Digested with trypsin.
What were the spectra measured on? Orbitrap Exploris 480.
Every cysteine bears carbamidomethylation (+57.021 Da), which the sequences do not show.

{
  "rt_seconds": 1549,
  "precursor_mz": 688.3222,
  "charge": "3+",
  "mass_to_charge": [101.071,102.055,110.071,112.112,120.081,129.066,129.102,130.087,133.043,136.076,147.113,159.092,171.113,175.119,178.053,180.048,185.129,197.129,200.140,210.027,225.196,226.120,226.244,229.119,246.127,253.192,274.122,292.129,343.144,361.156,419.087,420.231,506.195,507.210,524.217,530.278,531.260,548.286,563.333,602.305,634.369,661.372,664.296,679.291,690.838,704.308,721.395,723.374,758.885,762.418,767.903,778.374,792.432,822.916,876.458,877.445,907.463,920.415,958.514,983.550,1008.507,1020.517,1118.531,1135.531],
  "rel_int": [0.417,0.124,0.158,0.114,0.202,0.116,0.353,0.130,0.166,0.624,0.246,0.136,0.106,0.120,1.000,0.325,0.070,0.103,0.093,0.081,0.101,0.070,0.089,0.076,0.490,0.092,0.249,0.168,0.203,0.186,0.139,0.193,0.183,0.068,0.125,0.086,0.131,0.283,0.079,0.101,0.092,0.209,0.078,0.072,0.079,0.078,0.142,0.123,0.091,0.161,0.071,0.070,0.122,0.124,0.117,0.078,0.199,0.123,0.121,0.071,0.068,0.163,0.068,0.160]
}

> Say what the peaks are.
147.113 y1 +K | 420.231 y3 +CI | 548.286 y4 +Q | 661.372 y5 +I | 762.418 y6 +T | 876.458 y7 +N | 1020.517 y9 +GS | 1135.531 y10 +D | 274.122 b2 +CL | 361.156 b3 +S | 524.217 b4 +Y | 129.102 y1-18 | 130.087 y1-17 | 530.278 y4-18 | 531.260 y4-17 | 343.144 b3-18 | 133.043 a1 | 246.127 a2 | 101.071 Imm-Q | 136.076 Imm-Y

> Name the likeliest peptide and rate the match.
CLSYYQLDGSNTIQCIK (99%)

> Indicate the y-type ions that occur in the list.
y1, y3, y4, y5, y6, y7, y9 and y10.

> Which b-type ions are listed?
b2, b3 and b4.

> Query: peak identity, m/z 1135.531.
The ion y10 accounts for m/z 1135.531: the last 10 residues (DGSNTIQCIK), charge 1+.

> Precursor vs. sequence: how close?
The m/z should be 688.3239 in theory, so the error is -2.5 ppm.